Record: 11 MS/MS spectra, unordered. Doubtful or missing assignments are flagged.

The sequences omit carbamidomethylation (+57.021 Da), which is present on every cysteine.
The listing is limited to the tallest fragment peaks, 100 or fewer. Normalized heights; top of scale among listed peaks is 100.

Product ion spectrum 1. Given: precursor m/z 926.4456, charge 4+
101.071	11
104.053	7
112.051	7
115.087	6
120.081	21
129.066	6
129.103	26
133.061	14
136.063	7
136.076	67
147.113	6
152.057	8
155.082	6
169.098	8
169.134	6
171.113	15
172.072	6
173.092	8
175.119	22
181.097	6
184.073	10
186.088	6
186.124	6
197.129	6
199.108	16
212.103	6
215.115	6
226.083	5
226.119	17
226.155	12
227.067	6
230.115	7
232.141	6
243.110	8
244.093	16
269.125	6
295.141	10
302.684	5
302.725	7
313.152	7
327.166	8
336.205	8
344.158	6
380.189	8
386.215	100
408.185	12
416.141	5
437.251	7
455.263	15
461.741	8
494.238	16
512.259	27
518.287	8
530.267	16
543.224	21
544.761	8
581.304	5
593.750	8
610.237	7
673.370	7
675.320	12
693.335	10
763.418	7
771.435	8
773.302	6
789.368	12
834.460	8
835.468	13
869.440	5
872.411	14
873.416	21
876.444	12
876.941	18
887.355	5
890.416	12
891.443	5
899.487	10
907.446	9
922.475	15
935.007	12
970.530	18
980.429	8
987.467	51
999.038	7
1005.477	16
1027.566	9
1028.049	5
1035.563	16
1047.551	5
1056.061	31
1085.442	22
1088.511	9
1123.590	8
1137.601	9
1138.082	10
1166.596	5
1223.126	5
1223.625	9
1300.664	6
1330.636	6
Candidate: no peptide assigned

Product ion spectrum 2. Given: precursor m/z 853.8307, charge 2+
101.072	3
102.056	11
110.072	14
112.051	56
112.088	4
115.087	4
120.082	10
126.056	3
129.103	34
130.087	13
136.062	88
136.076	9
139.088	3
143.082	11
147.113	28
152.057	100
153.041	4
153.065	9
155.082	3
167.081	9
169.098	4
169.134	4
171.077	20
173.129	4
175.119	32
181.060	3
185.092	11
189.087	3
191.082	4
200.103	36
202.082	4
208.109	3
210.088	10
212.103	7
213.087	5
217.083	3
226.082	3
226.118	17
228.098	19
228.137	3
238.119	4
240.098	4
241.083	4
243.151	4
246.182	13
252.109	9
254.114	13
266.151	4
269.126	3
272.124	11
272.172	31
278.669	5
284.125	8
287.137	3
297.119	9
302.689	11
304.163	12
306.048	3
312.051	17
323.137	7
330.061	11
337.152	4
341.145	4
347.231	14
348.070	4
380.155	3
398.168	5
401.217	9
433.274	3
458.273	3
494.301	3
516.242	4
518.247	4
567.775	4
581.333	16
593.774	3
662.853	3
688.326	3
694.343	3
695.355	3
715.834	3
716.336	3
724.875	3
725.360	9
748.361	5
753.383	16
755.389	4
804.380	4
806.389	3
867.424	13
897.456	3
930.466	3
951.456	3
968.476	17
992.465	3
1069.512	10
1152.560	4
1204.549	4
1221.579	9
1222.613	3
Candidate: TS(+79.97)TS(+79.97)TTTNGDSFTVK (35%); TS(+79.97)TST(+79.97)TTNGDSFTVK (15%); TST(+79.97)S(+79.97)TTTNGDSFTVK (15%); TST(+79.97)ST(+79.97)TTNGDSFTVK (10%)
The fragments leave the site open.
Peak assignments under the best match:
120.082,imm. F
129.103,y1-H2O+
130.087,y1-NH3+
147.113,y1+
171.077,b2-H3PO4+
246.182,y2+
272.124,b3-H3PO4+
347.231,y3+
494.301,y4+
581.333,y5+
753.383,y7+
867.424,y8+
951.456,y9-NH3+
968.476,y9+
1069.512,y10+
1152.560,y11-H2O+

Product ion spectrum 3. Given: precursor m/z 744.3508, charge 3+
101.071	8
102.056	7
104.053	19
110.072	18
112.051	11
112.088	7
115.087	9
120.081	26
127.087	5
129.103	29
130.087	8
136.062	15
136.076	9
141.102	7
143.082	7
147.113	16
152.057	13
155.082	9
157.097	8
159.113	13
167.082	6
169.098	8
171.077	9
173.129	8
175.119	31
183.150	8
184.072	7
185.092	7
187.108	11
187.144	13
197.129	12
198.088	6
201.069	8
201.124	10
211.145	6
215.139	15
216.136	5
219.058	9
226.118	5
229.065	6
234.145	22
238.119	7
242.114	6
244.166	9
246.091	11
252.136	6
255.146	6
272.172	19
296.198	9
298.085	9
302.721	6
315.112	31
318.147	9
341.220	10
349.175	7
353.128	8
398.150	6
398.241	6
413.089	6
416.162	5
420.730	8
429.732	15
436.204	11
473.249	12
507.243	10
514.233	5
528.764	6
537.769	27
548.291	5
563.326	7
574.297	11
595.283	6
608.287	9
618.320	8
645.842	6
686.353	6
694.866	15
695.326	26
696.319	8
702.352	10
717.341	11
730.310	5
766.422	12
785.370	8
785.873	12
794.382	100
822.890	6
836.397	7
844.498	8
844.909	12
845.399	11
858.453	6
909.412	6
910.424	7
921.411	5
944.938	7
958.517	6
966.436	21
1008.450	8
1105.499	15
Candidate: LTVTLDS(+79.97)PATSVGDVSTASDSK (40%); LTVTLDSPATS(+79.97)VGDVSTASDSK (35%); LTVTLDSPAT(+79.97)SVGDVSTASDSK (20%)
The fragments leave the site open.
Peak assignments under the best match:
129.103,y1-H2O+
130.087,y1-NH3+
147.113,y1+
187.144,a2+
197.129,b2-H2O+
215.139,b2+
216.136,y2-H2O+
234.145,y2+
296.198,b3-H2O+
349.175,y3+
436.204,y4+
507.243,y5+
608.287,y6+
695.326,y7+
696.319,y7+ 13C
702.352,y15-H2O++
794.382,y8+
909.412,y9+
910.424,y19-H3PO4++
966.436,y10+

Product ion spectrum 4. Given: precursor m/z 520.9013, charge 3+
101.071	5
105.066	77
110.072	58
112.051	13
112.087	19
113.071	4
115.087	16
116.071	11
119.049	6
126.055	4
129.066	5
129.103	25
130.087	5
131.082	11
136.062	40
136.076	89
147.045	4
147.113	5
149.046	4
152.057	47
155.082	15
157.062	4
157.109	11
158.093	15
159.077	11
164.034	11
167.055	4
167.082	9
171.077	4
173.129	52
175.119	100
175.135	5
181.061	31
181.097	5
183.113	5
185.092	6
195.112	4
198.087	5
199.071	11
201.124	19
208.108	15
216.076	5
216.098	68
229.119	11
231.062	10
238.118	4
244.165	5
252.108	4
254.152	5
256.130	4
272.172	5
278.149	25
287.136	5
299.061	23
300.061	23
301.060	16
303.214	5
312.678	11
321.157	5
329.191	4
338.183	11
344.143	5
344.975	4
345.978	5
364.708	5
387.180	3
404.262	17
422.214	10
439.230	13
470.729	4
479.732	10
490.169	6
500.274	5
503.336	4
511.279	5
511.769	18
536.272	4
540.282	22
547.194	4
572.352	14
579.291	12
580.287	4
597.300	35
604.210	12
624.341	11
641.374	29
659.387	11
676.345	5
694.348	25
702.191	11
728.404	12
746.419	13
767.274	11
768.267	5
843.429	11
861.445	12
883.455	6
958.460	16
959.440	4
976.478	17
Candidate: SQASLDDSSS(+79.97)VTKR (85%); SQASLDDSS(+79.97)SVTKR (10%)
The fragments leave the site open.
Chemical formula: C58H102N19O29P
Theoretical neutral mass: 1559.6828 Da
Peak assignments under the best match:
101.071,imm. Q
112.087,imm. R-NH3
157.109,y1-H2O+
158.093,y1-NH3+
175.119,y1+
198.087,b2-H2O+
199.071,b2-NH3+
216.098,b2+
287.136,b3+
303.214,y2+
344.143,internal LDD
404.262,y3+
503.336,y4+
572.352,y5-H3PO4+
659.387,y6-H3PO4+
746.419,y7-H3PO4+
861.445,y8-H3PO4+
976.478,y9-H3PO4+

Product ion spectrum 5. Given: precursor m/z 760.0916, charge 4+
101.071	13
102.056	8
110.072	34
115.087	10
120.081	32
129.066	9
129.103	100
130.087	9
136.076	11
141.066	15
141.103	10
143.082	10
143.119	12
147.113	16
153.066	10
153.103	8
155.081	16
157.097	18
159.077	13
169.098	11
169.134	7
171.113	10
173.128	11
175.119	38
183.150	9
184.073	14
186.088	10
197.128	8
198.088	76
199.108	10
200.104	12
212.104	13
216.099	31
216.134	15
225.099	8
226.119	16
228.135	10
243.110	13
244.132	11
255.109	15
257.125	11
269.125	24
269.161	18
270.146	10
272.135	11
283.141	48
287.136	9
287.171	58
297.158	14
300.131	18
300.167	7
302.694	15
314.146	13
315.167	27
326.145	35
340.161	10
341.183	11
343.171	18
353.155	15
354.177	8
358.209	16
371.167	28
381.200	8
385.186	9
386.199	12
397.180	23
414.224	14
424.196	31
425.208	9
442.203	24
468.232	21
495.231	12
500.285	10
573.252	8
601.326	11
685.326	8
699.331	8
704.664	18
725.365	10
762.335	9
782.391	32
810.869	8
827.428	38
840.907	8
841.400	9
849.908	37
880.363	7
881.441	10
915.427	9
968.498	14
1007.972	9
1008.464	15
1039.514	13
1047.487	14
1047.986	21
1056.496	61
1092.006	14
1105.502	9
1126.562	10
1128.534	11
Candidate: unassigned

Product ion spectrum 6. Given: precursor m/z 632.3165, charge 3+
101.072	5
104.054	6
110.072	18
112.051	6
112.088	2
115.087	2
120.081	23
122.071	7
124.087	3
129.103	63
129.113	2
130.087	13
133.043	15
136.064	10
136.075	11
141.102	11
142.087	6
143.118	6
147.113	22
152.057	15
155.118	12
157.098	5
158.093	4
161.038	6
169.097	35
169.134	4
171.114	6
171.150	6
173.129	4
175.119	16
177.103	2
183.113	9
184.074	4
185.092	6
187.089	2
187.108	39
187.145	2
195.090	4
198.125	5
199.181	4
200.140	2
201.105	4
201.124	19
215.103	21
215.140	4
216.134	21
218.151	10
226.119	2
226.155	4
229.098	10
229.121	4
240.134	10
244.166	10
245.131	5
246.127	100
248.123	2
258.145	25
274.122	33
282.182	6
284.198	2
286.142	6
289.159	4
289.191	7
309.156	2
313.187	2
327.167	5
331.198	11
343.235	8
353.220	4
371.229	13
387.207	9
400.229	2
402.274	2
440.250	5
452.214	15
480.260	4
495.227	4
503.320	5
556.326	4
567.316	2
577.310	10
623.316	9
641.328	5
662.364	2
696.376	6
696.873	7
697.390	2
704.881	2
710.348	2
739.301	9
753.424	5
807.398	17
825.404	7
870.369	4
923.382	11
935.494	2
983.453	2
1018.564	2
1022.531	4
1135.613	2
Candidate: CLISGLLSKPSPGSS(+79.97)PSK (80%); CLISGLLSKPSPGS(+79.97)SPSK (15%)
The fragments leave the site open.
Peak assignments under the best match:
129.103,y1-H2O+
130.087,y1-NH3+
133.043,a1+
147.113,y1+
157.098,y3-H2O++
216.134,y2-H2O+
240.134,internal ISG-H2O
246.127,a2+
258.145,internal ISG
274.122,b2+
284.198,internal GLL
313.187,y3-H2O+
331.198,y3+
371.229,internal LISG
387.207,b3+
577.310,y12-H3PO4++
641.328,y7-H3PO4+
662.364,y14-H3PO4++
739.301,y7+
825.404,y9-H3PO4+
923.382,y9+

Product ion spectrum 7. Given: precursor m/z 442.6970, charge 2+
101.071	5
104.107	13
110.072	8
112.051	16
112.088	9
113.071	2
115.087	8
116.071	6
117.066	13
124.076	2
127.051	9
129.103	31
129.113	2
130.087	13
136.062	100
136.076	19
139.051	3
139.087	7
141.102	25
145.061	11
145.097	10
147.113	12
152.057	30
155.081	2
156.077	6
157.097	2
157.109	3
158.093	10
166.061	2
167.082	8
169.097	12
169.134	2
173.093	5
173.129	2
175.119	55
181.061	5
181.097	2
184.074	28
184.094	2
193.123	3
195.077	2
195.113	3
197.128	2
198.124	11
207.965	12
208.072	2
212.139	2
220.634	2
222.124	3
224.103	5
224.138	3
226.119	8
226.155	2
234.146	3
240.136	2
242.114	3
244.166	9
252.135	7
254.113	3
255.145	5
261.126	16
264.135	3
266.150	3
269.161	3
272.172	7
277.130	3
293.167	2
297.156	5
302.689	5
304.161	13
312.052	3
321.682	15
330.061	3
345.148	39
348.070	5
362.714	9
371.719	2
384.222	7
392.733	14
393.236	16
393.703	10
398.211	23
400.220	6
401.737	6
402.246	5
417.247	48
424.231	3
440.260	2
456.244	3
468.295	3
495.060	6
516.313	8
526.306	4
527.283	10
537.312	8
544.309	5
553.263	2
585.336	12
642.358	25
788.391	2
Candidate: GSGS(+79.97)VLER (98%)
Chemical formula: C32H58N11O16P
Theoretical neutral mass: 883.3801 Da
Peak assignments:
112.088,imm. R-NH3
117.066,a2+
127.051,b2-H2O+
129.113,imm. R
145.061,b2+
157.109,y1-H2O+
158.093,y1-NH3+
175.119,y1+
184.074,b3-H2O+
304.161,y2+
321.682,y6-H3PO4++
400.220,y3-NH3+
417.247,y3+
516.313,y4+
585.336,y5-H3PO4+
642.358,y6-H3PO4+

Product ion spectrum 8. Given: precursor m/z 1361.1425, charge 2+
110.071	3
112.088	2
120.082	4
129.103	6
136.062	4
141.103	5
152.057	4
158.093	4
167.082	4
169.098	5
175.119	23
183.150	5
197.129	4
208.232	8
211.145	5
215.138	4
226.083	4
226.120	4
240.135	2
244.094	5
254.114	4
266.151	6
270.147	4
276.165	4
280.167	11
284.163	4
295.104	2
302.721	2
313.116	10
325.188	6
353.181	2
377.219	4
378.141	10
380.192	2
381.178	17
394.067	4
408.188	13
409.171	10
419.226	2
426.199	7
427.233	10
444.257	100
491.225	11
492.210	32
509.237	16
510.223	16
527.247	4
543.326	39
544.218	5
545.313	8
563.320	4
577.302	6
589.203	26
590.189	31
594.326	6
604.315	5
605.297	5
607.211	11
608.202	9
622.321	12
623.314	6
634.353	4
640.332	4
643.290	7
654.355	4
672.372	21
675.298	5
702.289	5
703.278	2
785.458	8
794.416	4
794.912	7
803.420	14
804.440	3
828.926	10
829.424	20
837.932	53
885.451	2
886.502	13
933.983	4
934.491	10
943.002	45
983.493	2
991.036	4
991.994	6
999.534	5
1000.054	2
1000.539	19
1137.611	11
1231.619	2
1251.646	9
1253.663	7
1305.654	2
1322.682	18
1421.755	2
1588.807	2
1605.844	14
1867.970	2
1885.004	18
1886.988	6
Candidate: unknown

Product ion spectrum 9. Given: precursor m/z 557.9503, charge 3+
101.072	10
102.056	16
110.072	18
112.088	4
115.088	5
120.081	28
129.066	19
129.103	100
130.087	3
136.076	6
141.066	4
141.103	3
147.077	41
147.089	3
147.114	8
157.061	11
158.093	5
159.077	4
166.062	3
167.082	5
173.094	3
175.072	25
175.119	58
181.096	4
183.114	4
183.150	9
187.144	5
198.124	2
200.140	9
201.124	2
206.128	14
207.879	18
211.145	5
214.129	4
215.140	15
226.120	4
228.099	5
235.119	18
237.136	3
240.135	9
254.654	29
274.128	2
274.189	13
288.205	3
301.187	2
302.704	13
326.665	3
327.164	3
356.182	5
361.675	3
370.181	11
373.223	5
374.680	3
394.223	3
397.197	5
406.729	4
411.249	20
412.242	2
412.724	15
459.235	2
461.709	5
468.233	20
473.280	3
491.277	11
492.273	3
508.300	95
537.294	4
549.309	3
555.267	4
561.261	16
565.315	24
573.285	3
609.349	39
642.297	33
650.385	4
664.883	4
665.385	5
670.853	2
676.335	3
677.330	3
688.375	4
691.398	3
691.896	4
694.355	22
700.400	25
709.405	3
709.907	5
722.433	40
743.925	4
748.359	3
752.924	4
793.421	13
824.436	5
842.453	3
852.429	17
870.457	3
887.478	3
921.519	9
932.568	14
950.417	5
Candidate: SSAGRNS(+79.97)PLLTPHVR (99%)
Chemical formula: C67H115N24O24P
Theoretical neutral mass: 1670.8254 Da
Peak assignments:
101.072,internal AG-CO
110.072,imm. H
112.088,imm. R-NH3
129.066,internal AG
141.066,internal SA-H2O
147.077,a2+
157.061,b2-H2O+
158.093,y1-NH3+
159.077,internal SA
175.072,b2+
175.119,y1+
183.150,internal PL-CO
187.144,internal LT-CO
206.128,y3++
211.145,internal PL
214.129,internal GR
215.140,internal LT
228.099,b3-H2O+
235.119,internal PH
237.136,internal HV
254.654,y4++
274.189,y2+
370.181,b8-H3PO4++
394.223,y3-NH3+
411.249,y3+
459.235,b5+
491.277,y4-NH3+
492.273,y4-NH3+ 13C
508.300,y4+
555.267,b6-H2O+
573.285,b6+
609.349,y5+
642.297,b7-H3PO4+
664.883,y12-H3PO4++
665.385,y12-H3PO4++ 13C
722.433,y6+
743.925,y14-H3PO4++
852.429,b9-H3PO4+
932.568,y8+
950.417,b9+

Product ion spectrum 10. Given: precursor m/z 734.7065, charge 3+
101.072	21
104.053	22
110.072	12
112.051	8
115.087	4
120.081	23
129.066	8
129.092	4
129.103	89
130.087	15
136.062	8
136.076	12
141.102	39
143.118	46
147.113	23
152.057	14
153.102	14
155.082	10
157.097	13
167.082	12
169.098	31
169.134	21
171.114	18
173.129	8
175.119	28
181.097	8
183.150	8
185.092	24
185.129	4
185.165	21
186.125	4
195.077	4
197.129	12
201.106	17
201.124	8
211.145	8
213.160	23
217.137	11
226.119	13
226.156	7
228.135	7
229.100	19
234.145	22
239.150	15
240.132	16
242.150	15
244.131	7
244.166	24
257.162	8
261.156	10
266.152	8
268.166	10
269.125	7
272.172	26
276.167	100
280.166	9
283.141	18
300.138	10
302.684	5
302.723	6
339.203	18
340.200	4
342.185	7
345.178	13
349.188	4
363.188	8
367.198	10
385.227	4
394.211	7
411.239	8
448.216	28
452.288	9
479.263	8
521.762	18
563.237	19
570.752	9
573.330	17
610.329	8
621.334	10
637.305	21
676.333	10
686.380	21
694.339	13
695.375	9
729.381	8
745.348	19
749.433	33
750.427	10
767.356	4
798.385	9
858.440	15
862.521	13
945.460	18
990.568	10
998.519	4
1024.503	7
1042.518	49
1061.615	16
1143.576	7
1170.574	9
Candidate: no peptide assigned

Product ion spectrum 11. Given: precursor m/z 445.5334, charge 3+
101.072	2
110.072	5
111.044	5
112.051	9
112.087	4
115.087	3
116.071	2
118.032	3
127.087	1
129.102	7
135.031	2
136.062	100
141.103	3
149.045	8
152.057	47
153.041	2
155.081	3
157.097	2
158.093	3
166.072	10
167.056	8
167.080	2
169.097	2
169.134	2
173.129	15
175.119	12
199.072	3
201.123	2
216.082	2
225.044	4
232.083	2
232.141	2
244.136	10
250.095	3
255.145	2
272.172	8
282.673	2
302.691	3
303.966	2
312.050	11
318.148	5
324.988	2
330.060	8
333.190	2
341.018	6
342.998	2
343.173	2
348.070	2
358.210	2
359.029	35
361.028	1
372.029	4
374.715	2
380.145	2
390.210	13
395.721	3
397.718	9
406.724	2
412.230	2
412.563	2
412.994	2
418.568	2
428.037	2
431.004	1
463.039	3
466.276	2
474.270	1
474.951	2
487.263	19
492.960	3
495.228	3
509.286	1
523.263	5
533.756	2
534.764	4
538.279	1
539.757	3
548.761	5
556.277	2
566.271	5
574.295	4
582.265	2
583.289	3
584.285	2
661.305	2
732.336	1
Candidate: APSRDGPS(+79.97)PGTGR (85%); APS(+79.97)RDGPSPGTGR (10%)
The fragments leave the site open.
Chemical formula: C50H84N19O22P
Theoretical neutral mass: 1333.5776 Da
Peak assignments under the best match:
112.087,imm. R-NH3
141.103,a2+
158.093,y1-NH3+
169.097,b2+
175.119,y1+
232.141,y2+
244.136,y5++
333.190,y3+
390.210,y4+
412.230,b4+
487.263,y5+
534.764,y11-H3PO4++
556.277,a6+
566.271,b6-H2O+
583.289,y12-H3PO4++
584.285,b6+

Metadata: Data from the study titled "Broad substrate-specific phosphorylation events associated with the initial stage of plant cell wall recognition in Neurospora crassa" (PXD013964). The biological source of the sample is Neurospora crassa. Tandem mass spectra were obtained on Q Exactive.